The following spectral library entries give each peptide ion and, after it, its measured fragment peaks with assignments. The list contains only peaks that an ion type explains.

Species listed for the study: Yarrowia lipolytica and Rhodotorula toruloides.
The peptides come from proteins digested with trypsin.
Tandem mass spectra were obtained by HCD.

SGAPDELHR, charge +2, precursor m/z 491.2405
110.070	4	Imm-H
117.065	2	a2
145.060	18	b2
175.118	9	y1
185.090	2	int(PD-CO)
213.085	4	int(PD)
216.097	11	b3
312.177	5	y2
342.128	2	int(PDE)
374.688	3	y6-H2O++
383.694	100	y6++
419.213	13	y7++
425.260	4	y3
447.723	3	y8++
554.302	11	y4
669.327	15	y5
766.380	52	y6
Conf.: 99%